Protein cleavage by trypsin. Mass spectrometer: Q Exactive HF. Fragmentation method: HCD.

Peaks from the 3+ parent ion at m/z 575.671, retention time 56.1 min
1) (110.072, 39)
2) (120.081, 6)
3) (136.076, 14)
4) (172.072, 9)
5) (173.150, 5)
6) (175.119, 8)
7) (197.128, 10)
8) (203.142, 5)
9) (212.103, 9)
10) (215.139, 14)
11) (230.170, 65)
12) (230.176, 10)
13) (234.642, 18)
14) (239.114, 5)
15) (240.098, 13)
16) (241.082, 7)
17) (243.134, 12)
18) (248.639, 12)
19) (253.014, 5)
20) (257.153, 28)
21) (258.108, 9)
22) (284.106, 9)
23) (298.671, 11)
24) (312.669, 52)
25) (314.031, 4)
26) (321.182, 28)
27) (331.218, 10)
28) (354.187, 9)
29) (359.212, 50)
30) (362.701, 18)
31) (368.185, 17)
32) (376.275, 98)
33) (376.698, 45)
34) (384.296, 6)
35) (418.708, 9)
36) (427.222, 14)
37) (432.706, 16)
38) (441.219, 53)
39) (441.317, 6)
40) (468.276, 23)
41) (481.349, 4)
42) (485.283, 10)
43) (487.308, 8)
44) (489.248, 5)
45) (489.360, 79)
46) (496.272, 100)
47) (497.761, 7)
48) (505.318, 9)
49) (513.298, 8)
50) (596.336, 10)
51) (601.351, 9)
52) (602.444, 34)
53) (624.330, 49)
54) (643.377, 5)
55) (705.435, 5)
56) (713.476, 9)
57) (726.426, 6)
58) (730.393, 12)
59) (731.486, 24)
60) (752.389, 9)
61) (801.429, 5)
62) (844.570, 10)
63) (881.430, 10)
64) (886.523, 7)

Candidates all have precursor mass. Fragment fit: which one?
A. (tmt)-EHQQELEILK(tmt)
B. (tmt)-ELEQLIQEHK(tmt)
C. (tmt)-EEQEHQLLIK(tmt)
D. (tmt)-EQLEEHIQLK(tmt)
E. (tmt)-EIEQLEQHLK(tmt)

(tmt)-EHQQELEILK(tmt), choice A. b and y ion matches: 16 for A, 3 for B, 4 for C, 3 for D and 4 for E.

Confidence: 99%
What each peak is: 496.272 [b2]; 376.275 [y1]; 489.360 [y2]; 230.170 [cleaved tag]; 441.219 [b5++]; 312.669 [b3++]; 359.212 [b1]; 624.330 [b3]; 376.698 [b4++]; 110.072 [imm. H]; 602.444 [y3]; 731.486 [y4]; 468.276 [a2]; 368.185 [b4-NH3++]; 432.706 [b5-NH3++]; 215.139 [int. EL-CO]; 240.098 [int. QE-H2O]; 248.639 [b2++]; 243.134 [int. EL]; 596.336 [a3]; 331.218 [a1]; 844.570 [y5]; 881.430 [b5]; 258.108 [int. QE]; 752.389 [b4]; 713.476 [y4-H2O]; 487.308 [y6++]; 497.761 [b6++]; 489.248 [b6-NH3++]
Probable co-eluting peptide: (tmt)-GSLNEAEAGALPAAAR/3 at m/z 576.32, with 175.119 [y1]; 485.283 [y5]; 601.351 [b4]; 726.426 [y8]; 730.393 [b5]; 801.429 [b6]